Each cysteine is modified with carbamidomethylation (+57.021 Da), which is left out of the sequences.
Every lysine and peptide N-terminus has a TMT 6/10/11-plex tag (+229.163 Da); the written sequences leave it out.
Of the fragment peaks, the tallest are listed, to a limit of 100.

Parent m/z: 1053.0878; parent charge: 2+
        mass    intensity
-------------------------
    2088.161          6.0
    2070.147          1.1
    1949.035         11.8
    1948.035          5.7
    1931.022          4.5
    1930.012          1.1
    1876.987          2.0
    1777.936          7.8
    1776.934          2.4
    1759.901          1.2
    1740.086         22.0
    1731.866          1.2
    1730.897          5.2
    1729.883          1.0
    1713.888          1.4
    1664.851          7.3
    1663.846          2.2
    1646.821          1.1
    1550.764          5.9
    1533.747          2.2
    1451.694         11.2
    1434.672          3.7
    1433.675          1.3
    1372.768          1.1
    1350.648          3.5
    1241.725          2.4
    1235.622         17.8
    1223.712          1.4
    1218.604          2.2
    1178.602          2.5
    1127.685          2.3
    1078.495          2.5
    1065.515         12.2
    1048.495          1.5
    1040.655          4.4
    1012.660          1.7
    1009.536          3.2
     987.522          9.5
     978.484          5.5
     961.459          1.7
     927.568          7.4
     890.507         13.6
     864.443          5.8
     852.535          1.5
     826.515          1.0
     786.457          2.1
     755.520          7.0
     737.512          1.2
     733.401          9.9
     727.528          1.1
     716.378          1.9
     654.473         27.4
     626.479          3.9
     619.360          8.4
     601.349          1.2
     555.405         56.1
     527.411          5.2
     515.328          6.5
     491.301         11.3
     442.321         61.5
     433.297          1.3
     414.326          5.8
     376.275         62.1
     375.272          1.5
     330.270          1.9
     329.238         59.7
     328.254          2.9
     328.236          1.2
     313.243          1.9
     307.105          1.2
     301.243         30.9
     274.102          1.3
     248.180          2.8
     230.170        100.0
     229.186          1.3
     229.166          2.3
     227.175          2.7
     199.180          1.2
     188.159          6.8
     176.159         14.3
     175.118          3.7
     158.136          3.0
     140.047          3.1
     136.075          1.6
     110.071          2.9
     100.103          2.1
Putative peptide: VLLVTDGLSNMNQDK
Confidence: high
Other contenders: none close
Calculated monoisotopic mass: 2104.1604 Da; Backbone bonds with an ion: 14 of 14; Protein: VWFA domain-containing protein (NEMVEDRAFT_v1g199049, A7RLX4); Position in protein: 183-197; Protein's organism: Nematostella vectensis; Order not fixed by the main ion series: none
Fragment matches:
internal LL-CO	199.180
internal LL	227.175
whole tag	230.170
internal TDG	274.102
a1	301.243
b1	329.238
y1	376.275
a2	414.326
b2	442.321
y2	491.301
a3	527.411
b3	555.405
y3-H2O	601.349
y3	619.360
a4	626.479
b4	654.473
y4-NH3	716.378
a5	727.528
y4	733.401
b5-H2O	737.512
b5	755.520
b6-H2O	852.535
y5	864.443
b7	927.568
y6-NH3	961.459
y6	978.484
a8	1012.660
b8	1040.655
y7-NH3	1048.495
y7	1065.515
b9	1127.685
y8	1178.602
y9-NH3	1218.604
b10-H2O	1223.712
y9	1235.622
b10	1241.725
y10	1350.648
b11	1372.768
y11-H2O	1433.675
y11-NH3	1434.672
y11	1451.694
y12-NH3	1533.747
y12	1550.764
y13-NH3	1646.821
y13	1663.846
b14	1729.883
y14-NH3	1759.901
y14	1776.934

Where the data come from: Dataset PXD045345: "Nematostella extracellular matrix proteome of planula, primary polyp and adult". Organism: Nematostella vectensis. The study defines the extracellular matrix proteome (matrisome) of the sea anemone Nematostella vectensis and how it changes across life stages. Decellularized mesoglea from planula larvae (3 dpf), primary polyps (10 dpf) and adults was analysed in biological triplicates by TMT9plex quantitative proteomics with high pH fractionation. The sample: material: decellularized mesoglea (extracellular matrix). Cleaved with trypsin. MS instrument: Q Exactive.